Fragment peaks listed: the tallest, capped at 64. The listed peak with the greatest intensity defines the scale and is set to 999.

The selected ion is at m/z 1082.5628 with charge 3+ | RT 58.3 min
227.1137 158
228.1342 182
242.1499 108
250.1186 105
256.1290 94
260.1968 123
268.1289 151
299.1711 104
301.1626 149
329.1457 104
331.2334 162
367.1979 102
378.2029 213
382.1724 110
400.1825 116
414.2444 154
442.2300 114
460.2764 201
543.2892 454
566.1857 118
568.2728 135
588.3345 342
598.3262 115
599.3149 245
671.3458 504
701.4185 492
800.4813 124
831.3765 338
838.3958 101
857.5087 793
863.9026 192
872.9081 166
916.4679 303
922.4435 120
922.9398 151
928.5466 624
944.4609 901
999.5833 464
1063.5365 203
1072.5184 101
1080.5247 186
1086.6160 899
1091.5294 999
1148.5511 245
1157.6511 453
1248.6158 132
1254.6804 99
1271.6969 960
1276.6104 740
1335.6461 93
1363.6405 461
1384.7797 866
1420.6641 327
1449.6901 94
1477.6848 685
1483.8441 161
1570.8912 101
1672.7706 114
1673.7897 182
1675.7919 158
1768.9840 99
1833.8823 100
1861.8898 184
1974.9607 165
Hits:
1. (+57.02)-SRLEGAC(+57.02)IFGQSGGPTSVINASAAGVIQEALK 50%
2. SRLE(+57.02)GAC(+57.02)IFGQSGGPTSVINASAAGVIQEALK 5%
Annotated peaks (top candidate): 228.13 (internal IN) | 242.15 (internal IQ) | 256.13 (internal GPT) | 260.20 (y2) | 299.17 (internal INA) | 301.16 (b2) | 329.15 (internal QEA) | 331.23 (y3) | 414.24 (b3) | 442.23 (internal IQEA) | 460.28 (y4) | 543.29 (b4) | 588.33 (y5) | 671.35 (b6) | 701.42 (y6) | 800.48 (y7) | 831.38 (b7) | 838.40 (b16^2+) | 857.51 (y8) | 872.91 (b17-H2O^2+) | 916.47 (a8) | 922.44 (b18-H2O^2+) | 922.94 (b18-NH3^2+) | 928.55 (y9) | 944.46 (b8) | 999.58 (y10) | 1063.54 (a9) | 1080.52 (b21^2+) | 1086.62 (y11) | 1091.53 (b9) | 1148.55 (b10) | 1157.65 (y12) | 1248.62 (a11) | 1271.70 (y13) | 1276.61 (b11) | 1335.65 (a12) | 1363.64 (b12) | 1384.78 (y14) | 1420.66 (b13) | 1449.69 (a14) | 1477.68 (b14) | 1483.84 (y15) | 1570.89 (y16) | 1675.79 (b16) | 1768.98 (y18) | 1833.88 (a18) | 1861.89 (b18) | 1974.96 (b19)

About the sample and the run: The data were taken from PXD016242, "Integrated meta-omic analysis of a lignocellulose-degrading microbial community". Conditions of this sample: organism: SEM1b microbial consortium (Ruminiclostridium thermocellum, Coprothermobacter proteolyticus, Methanothermobacter thermautotrophicus and others); material: cells from culture; medium: spruce cellulose medium; time: 23 h. Digestion of the proteins employed trypsin. Spectra were recorded on Q Exactive using HCD fragmentation.